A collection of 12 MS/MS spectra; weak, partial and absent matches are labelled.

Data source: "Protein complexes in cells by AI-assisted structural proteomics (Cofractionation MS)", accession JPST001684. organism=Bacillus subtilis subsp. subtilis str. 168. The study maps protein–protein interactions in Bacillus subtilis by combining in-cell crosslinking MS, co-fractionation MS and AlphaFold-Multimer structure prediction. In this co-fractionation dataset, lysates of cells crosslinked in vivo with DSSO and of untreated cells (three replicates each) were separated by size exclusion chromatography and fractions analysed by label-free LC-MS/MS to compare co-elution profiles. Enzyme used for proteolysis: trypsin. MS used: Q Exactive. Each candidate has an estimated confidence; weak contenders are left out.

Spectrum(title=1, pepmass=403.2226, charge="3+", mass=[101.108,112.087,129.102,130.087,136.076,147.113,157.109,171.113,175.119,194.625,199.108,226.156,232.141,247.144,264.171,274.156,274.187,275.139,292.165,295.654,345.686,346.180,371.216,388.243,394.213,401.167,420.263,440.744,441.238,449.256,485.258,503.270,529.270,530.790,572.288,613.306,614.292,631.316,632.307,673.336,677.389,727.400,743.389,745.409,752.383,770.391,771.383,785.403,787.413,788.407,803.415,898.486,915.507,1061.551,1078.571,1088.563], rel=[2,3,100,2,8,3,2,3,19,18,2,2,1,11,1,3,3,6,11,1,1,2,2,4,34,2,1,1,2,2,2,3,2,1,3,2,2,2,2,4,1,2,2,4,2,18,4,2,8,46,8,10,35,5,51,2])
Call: KYKPTSN(deam)GRR (almost certain, 98%)
Molecular formula: C51H86N18O16
Precursor error: -0.8 ppm
Intensity explained: 38%
Bond coverage: 7 of 9
Observed mass: 1206.646 Da
Ions assigned:
175.119	y1
388.243	y3
194.625	y3^2
503.270	y4
295.654	y5^2
346.180	y6^2
788.407	y7
292.165	b2
420.263	b3
157.109	y1-18
371.216	y3-17
485.258	y4-18
572.288	y5-18
673.336	y6-18
770.391	y7-18
771.383	y7-17
898.486	y8-18
1061.551	y9-18
274.156	b2-18
275.139	b2-17
101.108	a1
264.171	a2
401.167	internal-PTSN(deam)
614.292	internal-PTSN(deam)GR
112.087	immonium R-17
136.076	immonium Y

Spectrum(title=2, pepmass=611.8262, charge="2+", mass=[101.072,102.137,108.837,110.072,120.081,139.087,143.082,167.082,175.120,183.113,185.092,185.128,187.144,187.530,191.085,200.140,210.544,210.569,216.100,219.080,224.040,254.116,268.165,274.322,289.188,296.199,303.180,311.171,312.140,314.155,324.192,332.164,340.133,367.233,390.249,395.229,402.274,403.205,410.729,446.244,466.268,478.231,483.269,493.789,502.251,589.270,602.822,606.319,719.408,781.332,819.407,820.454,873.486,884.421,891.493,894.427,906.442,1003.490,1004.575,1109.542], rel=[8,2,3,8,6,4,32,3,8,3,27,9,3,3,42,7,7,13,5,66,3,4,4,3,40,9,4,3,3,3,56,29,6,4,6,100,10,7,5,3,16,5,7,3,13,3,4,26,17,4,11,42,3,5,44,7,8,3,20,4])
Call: SMLATLSESRK (almost certain, 99%)
Molecular formula: C50H91N15O18S
Precursor error: -0.7 ppm
Intensity explained: 40%
Bond coverage: 6 of 10
Observed mass: 1221.638 Da
Ions assigned:
390.249	y3
606.319	y5
719.408	y6
820.454	y7
410.729	y7^2
891.493	y8
446.244	y8^2
1004.575	y9
219.080	b2
332.164	b3
403.205	b4
873.486	y8-18
493.789	y9-18^2
314.155	b3-18
191.085	a2
602.822	p-18^2

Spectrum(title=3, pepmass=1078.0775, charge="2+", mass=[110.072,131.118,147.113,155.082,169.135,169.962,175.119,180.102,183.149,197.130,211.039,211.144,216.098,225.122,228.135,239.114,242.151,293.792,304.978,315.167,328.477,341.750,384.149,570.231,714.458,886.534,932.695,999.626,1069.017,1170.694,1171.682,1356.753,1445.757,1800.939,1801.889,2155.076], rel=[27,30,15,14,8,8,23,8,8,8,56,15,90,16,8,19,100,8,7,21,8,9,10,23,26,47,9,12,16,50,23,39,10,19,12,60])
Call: LQIGGSDQWGNITAGLE(me)LIR (less likely, 35%); other (more likely than not, 65%)
Observed mass: 2154.140 Da
Ions assigned:
175.119	y1
714.458	y6
886.534	y8
999.626	y9
1170.694	y11
1356.753	y12
1800.939	y17
242.151	b2
225.122	b2-17
228.135	internal-IGG
315.167	internal-IGGS

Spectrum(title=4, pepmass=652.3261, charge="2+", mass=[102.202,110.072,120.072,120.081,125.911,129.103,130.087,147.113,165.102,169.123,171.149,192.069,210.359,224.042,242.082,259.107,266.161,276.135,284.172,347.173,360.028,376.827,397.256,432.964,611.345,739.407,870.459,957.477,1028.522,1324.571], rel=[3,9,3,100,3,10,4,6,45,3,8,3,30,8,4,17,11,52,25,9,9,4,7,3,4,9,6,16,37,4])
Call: FQASMGAE(me)AIHK (highly likely, 85%); other (less likely, 15%)
Molecular formula: C57H90N16O17S
Precursor error: -1.1 ppm
Intensity explained: 71%
Bond coverage: 8 of 11
Observed mass: 1302.638 Da
Ions assigned:
147.113	y1
284.172	y2
397.256	y3
611.345	y5
739.407	y7
870.459	y8
957.477	y9
1028.522	y10
276.135	b2
347.173	b3
129.103	y1-18
130.087	y1-17
266.161	y2-18
259.107	b2-17
110.072	immonium H
120.081	immonium F

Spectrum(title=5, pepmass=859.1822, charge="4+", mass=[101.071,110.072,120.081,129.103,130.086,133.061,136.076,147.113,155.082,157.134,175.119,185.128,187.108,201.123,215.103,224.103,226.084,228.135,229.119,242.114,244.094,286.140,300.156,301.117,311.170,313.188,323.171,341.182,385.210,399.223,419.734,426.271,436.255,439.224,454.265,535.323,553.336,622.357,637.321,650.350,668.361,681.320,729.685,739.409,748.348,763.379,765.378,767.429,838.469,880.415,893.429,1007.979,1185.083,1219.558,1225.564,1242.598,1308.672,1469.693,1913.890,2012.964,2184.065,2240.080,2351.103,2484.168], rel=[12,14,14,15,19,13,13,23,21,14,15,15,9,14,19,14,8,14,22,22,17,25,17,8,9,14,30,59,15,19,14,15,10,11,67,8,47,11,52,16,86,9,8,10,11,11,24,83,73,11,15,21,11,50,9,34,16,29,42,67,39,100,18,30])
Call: PGSVIVDVAIDQGGIVETVDHITTHDQPTYEK (almost certain, 99%)
Molecular formula: C150H237N39O53
Precursor error: -1.5 ppm
Intensity explained: 82%
Bond coverage: 19 of 31
Observed mass: 3432.700 Da
Ions assigned:
147.113	y1
439.224	y3
637.321	y5
765.378	y6
880.415	y7
1219.558	y10
1469.693	y12
1913.890	y16
2012.964	y17
2240.080	y20
155.082	b2
242.114	b3
341.182	b4
454.265	b5
553.336	b6
668.361	b7
767.429	b8
838.469	b9
1308.672	b14
129.103	y1-18
130.086	y1-17
748.348	y6-17
2351.103	y21-17
224.103	b3-18
323.171	b4-18
436.255	b5-18
535.323	b6-18
650.350	b7-18
313.188	a4
426.271	a5
157.134	internal-AI-28
185.128	internal-AI
187.108	internal-SV
201.123	internal-TV
215.103	internal-VD
228.135	internal-GGI
229.119	internal-ID
244.094	internal-DQ
286.140	internal-DVA
300.156	internal-AID
301.117	internal-DQG
385.210	internal-VDVA
399.223	internal-DVAI
101.071	immonium Q
110.072	immonium H
136.076	immonium Y

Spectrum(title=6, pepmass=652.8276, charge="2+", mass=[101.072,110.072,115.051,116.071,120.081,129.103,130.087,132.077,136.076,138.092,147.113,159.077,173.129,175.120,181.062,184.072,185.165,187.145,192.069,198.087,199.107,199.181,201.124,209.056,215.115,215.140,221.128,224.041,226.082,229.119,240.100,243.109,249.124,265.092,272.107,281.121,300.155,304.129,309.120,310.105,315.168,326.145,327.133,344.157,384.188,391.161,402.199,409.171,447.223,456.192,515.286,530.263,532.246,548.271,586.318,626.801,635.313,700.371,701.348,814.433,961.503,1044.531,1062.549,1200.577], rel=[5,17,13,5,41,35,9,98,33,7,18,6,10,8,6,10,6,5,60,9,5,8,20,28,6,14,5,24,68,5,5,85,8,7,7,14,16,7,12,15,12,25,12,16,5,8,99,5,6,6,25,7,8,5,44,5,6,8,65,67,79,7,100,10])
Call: NQTFLDAISN(-nh3)AK (about even, 60%); other (about even, 40%)
Observed mass: 1303.641 Da
Ions assigned:
147.113	y1
315.168	y3
402.199	y4
515.286	y5
586.318	y6
701.348	y7
814.433	y8
961.503	y9
1062.549	y10
243.109	b2
344.157	b3
129.103	y1-18
130.087	y1-17
201.124	y2-17
384.188	y4-18
1044.531	y10-18
226.082	b2-17
326.145	b3-18
327.133	b3-17
215.115	a2
221.128	internal-TF-28
229.119	internal-LD
249.124	internal-TF
300.155	internal-LDA
447.223	internal-FLDA
101.072	immonium Q
120.081	immonium F

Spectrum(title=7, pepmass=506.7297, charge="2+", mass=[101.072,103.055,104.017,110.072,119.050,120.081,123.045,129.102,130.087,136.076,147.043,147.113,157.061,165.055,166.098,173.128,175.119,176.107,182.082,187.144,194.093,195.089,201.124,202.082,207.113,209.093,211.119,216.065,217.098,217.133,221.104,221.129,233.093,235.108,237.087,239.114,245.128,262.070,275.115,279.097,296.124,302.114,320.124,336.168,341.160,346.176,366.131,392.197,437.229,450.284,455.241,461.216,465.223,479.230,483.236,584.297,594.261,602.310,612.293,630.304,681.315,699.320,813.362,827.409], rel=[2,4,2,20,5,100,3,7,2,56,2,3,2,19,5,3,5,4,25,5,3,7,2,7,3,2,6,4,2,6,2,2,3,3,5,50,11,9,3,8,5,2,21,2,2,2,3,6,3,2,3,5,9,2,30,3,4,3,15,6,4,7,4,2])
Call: HTPFFSNY (almost certain, 99%)
Molecular formula: C49H61N11O13
Precursor error: -0.2 ppm
Intensity explained: 72%
Bond coverage: 6 of 7
Observed mass: 1011.445 Da
Ions assigned:
182.082	y1
296.124	y2
239.114	b2
336.168	b3
483.236	b4
630.304	b5
279.097	y2-17
366.131	y3-17
221.104	b2-18
465.223	b4-18
612.293	b5-18
699.320	b6-18
813.362	b7-18
211.119	a2
455.241	a4
602.310	a5
202.082	internal-SN
207.113	internal-FS-28
217.098	internal-FS-18
217.133	internal-PF-28
235.108	internal-FS
245.128	internal-PF
346.176	internal-TPF
392.197	internal-PFF
479.230	internal-PFFS
110.072	immonium H
120.081	immonium F
136.076	immonium Y

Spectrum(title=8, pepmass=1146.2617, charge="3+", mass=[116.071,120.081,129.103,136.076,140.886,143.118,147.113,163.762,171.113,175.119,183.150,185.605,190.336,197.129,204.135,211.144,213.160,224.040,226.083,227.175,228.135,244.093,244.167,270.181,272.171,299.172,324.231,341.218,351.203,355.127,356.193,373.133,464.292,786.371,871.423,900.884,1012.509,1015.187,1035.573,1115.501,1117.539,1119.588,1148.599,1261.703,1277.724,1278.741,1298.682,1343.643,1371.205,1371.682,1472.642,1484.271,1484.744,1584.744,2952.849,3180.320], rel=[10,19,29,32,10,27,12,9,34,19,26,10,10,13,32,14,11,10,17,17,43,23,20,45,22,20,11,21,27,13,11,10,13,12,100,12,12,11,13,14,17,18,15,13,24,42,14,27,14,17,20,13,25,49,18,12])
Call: GIVAQNLTNMQIESFRSDAVIMATGGPGIIFGK at M+1 (about even, 40%); GIVAQNLTN(deam)MQIESFRSDAVIMATGGPGIIFGK (less likely, 35%); GIVAQNLTNMQ(deam)IESFRSDAVIMATGGPGIIFGK (less likely, 10%); GIVAQN(deam)LTNMQIESFRSDAVIMATGGPGIIFGK (less likely, 5%)
Observed mass: 3435.763 Da (M+1 peak)
Ions assigned (top candidate):
147.113	y1
204.135	y2
351.203	y3
464.292	y4
1148.599	y12
1261.703	y13
1484.271	y28^2
171.113	b2
270.181	b3
341.218	b4
129.103	y1-18
143.118	a2
299.172	internal-VAQ
356.193	internal-QNL
120.081	immonium F

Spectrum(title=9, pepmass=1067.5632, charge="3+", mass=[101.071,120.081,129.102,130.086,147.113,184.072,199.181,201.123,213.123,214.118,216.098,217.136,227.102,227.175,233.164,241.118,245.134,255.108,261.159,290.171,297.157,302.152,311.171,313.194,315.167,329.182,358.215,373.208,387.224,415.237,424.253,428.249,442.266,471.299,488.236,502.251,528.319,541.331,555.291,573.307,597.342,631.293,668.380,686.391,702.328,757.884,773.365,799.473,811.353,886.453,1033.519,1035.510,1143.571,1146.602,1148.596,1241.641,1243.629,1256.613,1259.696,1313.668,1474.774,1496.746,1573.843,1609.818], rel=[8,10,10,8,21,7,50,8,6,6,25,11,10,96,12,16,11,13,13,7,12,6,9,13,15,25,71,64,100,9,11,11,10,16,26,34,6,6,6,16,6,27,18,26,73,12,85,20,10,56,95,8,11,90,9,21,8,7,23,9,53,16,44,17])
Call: IIMLGSAIDDNVANSIVSQLLFLAAEDPE(me)K (more likely than not, 75%); IIMLGSAIDDNVANSIVSQLLFLAAE(me)DPEK (less likely, 10%); IIMLGSAIDDNVANSIVSQLLFLAAED(me)PEK (less likely, 5%)
Observed mass: 3199.668 Da
Ions assigned (top candidate):
147.113	y1
290.171	y2
387.224	y3
502.251	y4
631.293	y5
702.328	y6
773.365	y7
886.453	y8
1033.519	y9
1146.602	y10
1259.696	y11
1474.774	y13
1573.843	y14
227.175	b2
358.215	b3
471.299	b4
528.319	b5
686.391	b7
799.473	b8
1143.571	b11
1313.668	b13
129.102	y1-18
130.086	y1-17
597.342	b6-18
668.380	b7-18
1496.746	b15-18
1609.818	b16-18
199.181	a2
201.123	internal-SI
213.123	internal-PE(me)-28
214.118	internal-NV
216.098	internal-SQ
217.136	internal-IM-28
233.164	internal-LF-28
241.118	internal-PE(me)
245.134	internal-IM
261.159	internal-LF
297.157	internal-NSI-18
302.152	internal-MLG
311.171	internal-SQL-18
315.167	internal-NSI
329.182	internal-SQL
415.237	internal-IMLG
428.249	internal-IVSQ
442.266	internal-SQLL
101.071	immonium Q
120.081	immonium F

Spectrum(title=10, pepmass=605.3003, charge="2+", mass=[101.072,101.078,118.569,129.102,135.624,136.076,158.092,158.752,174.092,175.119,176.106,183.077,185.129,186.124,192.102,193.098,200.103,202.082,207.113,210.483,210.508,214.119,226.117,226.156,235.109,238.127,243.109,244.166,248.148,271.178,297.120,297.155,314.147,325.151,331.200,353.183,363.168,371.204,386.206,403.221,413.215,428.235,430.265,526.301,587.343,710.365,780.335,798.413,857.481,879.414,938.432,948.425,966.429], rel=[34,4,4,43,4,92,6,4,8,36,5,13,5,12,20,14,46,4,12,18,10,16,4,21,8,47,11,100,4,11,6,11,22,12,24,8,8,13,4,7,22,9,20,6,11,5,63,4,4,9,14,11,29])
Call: RVDYMDVSPK (more likely than not, 70%); other (less likely, 30%)
Observed mass: 1208.586 Da
Ions assigned:
244.166	y2
331.200	y3
430.265	y4
371.204	b3
780.335	b6
879.414	b7
966.429	b8
129.102	y1-18
226.156	y2-18
948.425	b8-18
136.076	immonium Y

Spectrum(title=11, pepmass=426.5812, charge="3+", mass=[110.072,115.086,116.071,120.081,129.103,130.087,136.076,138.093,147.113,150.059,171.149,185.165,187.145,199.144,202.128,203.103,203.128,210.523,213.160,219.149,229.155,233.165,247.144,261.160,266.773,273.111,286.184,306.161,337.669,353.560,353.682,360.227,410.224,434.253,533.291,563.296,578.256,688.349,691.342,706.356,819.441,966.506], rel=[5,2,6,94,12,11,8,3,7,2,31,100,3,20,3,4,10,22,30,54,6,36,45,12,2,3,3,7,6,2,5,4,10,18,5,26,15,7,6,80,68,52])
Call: IVVFIE(me)EMRK (highly likely, 90%)
Molecular formula: C59H100N14O15S
Precursor error: +0.3 ppm
Intensity explained: 87%
Bond coverage: 7 of 9
Observed mass: 1276.722 Da
Ions assigned:
147.113	y1
434.253	y3
563.296	y4
706.356	y5
353.682	y5^2
819.441	y6
410.224	y6^2
966.506	y7
533.291	y8^2
213.160	b2
129.103	y1-18
130.087	y1-17
286.184	y2-17
688.349	y5-18
185.165	a2
171.149	internal-VV-28
199.144	internal-VV
219.149	internal-VF-28
233.165	internal-FI-28
247.144	internal-VF
261.160	internal-FI
273.111	internal-E(me)E
360.227	internal-VFI
120.081	immonium F

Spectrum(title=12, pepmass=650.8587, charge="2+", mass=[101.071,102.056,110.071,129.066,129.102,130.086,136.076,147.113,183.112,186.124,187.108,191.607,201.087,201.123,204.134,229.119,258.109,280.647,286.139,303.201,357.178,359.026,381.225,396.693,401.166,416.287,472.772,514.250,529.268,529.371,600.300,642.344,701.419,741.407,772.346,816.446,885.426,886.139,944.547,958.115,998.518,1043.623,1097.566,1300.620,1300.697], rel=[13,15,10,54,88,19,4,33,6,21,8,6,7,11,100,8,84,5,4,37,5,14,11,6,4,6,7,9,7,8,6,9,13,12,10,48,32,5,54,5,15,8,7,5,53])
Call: GAEVKDGDLLVGK (almost certain, 99%)
Molecular formula: C56H97N15O20
Precursor error: -0.4 ppm
Intensity explained: 81%
Bond coverage: 10 of 12
Observed mass: 1299.703 Da
Ions assigned:
147.113	y1
204.134	y2
303.201	y3
416.287	y4
529.371	y5
701.419	y7
816.446	y8
944.547	y9
472.772	y9^2
129.066	b2
258.109	b3
357.178	b4
600.300	b6
772.346	b8
885.426	b9
998.518	b10
129.102	y1-18
130.086	y1-17
186.124	y2-18
187.108	y2-17
101.071	a2
642.344	p-17^2
201.087	internal-AE
201.123	internal-EV-28
229.119	internal-EV
286.139	internal-GDL
401.166	internal-DGDL
102.056	immonium E